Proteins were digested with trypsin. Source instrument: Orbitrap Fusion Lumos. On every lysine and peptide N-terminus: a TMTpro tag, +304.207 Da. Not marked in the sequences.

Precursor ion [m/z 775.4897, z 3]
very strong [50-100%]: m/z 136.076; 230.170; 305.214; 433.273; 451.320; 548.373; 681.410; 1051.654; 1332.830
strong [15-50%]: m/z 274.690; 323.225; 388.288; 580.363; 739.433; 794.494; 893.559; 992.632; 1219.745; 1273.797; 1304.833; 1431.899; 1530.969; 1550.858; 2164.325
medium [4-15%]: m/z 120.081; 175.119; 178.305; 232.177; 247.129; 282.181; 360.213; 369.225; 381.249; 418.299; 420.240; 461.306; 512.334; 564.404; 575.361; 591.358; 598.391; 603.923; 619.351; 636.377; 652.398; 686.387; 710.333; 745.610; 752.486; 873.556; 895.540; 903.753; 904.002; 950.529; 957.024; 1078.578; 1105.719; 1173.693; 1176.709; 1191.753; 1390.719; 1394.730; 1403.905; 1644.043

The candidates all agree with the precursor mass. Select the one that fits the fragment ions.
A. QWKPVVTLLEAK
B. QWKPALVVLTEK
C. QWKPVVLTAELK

Option B.

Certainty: 99%
What each peak is: 282.181 int(PAL) | 305.214 whole tag | 381.249 int(PALV) | 433.273 b1 | 451.320 y1 | 580.363 y2 | 591.358 a2 | 619.351 b2 | 681.410 y3 | 794.494 y4 | 893.559 y5 | 992.632 y6 | 1051.654 b3 | 1105.719 y7 | 1191.753 a5 | 1219.745 b5 | 1273.797 y9 | 1304.833 a6 | 1332.830 b6 | 1403.905 a7 | 1431.899 b7 | 1530.969 b8 | 1644.043 b9